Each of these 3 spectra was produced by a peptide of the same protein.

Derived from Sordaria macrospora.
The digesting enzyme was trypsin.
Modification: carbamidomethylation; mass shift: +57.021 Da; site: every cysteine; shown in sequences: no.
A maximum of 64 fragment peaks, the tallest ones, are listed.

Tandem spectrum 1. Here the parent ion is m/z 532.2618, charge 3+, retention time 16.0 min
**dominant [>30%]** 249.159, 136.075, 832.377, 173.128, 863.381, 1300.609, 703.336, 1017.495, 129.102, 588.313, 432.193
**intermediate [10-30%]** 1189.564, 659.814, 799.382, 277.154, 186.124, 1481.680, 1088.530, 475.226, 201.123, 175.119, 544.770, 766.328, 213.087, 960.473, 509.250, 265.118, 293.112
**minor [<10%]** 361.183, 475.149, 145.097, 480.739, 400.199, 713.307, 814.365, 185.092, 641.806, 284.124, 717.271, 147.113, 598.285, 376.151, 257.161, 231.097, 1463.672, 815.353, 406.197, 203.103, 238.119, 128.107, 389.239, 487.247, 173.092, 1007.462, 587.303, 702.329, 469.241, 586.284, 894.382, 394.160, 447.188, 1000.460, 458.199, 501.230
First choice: LYETAGKEDLNGER
Confidence: very high
Matched peaks:
y1+: 175.119
y3+: 361.183
y4+: 475.226
y4++: 238.119
y5+: 588.313
y6+: 703.336
y7+: 832.377
y8+: 960.473
y8++: 480.739
y9+: 1017.495
y9++: 509.250
y10+: 1088.530
y10++: 544.770
y12++: 659.814
y13+: 1481.680
b2+: 277.154
b3+: 406.197
b9+: 1007.462
y4-NH3+: 458.199
y7-H2O+: 814.365
y7-NH3+: 815.353
y9-NH3+: 1000.460
y11-H2O++: 586.284
y12-H2O+: 1300.609
y13-H2O+: 1463.672
a2+: 249.159
internal TA-CO: 145.097
internal TA: 173.092
internal GK: 186.124
internal ET-CO: 203.103
internal ET-H2O: 213.087
internal ET: 231.097
internal AGK: 257.161
internal YE-CO: 265.118
internal YE: 293.112
internal YET-H2O: 376.151
internal YET: 394.160
immonium Y: 136.075

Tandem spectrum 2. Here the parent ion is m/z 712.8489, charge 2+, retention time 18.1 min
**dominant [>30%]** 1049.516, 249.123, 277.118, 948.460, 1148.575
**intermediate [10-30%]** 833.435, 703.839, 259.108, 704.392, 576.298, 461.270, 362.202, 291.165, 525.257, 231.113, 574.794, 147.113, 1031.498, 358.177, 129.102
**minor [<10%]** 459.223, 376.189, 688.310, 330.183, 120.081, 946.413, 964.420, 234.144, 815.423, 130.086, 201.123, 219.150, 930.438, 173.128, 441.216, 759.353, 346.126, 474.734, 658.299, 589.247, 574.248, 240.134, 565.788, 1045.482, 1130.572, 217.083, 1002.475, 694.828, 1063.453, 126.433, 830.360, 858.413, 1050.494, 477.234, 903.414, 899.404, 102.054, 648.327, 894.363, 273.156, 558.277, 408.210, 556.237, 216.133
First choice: EFVTDEKDVAGSK
Confidence: very high
Matched peaks:
y1+: 147.113
y2+: 234.144
y3+: 291.165
y4+: 362.202
y5+: 461.270
y6+: 576.298
y7+: 704.392
y8+: 833.435
y9+: 948.460
y9++: 474.734
y10+: 1049.516
y10++: 525.257
y11+: 1148.575
y11++: 574.794
y12++: 648.327
b2+: 277.118
b3+: 376.189
b4+: 477.234
b8+: 964.420
y1-H2O+: 129.102
y1-NH3+: 130.086
y2-H2O+: 216.133
y3-H2O+: 273.156
y8-H2O+: 815.423
y10-H2O+: 1031.498
y11-H2O+: 1130.572
y11-H2O++: 565.788
b2-H2O+: 259.108
b3-H2O+: 358.177
b4-H2O+: 459.223
b5-H2O+: 574.248
b8-H2O+: 946.413
b9-H2O+: 1045.482
a1+: 102.054
a2+: 249.123
prec-H2O++: 703.839
internal VT-CO: 173.128
internal VT: 201.123
internal TD: 217.083
internal TDE: 346.126
immonium F: 120.081

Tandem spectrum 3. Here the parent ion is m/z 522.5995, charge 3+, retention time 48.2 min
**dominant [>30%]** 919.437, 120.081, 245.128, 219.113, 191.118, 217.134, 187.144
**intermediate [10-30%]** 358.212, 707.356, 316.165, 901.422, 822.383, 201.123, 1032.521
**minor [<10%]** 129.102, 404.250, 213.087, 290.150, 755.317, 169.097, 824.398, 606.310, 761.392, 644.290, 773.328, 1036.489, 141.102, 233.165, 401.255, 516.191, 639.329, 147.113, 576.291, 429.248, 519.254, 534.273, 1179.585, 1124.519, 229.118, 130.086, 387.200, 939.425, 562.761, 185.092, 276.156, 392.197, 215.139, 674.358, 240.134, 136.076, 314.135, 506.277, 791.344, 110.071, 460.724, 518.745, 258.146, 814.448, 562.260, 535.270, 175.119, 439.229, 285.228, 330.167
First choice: FAAPFLPDTSDKEK
Confidence: very high
Matched peaks:
y1+: 147.113
y2+: 276.156
y3+: 404.250
y5+: 606.310
y6+: 707.356
y7+: 822.383
y8+: 919.437
y9+: 1032.521
y10+: 1179.585
b2+: 219.113
b3+: 290.150
b4+: 387.200
b5+: 534.273
y1-H2O+: 129.102
y1-NH3+: 130.086
y2-H2O+: 258.146
y8-H2O+: 901.422
a2+: 191.118
a5+: 506.277
internal AP-CO: 141.102
internal AP: 169.097
internal PD-CO: 185.092
internal PD: 213.087
internal PF-CO: 217.134
internal AAP: 240.134
internal PF: 245.128
internal PDT: 314.135
internal APF: 316.165
internal PFL: 358.212
internal APFL: 429.248
internal PDTSD: 516.191
internal PDTSDK: 644.290
immonium F: 120.081
Looks chimeric with: TIDISPDTFHYTR (3+), giving y1+ 175.119, b2+ 215.139, b3+ 330.167, y3+ 439.229, y4+ 576.291, y7+ 939.425, y8+ 1036.489

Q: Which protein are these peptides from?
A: Uncharacterized protein (SMACR_05001, A0A8S9A415).

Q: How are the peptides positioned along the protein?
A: LYETAGKEDLNGER (91-104), FAAPFLPDTSDKEK (286-299), EFVTDEKDVAGSK (450-462).

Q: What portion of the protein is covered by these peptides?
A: Together they cover 41 out of 619 residues (7%).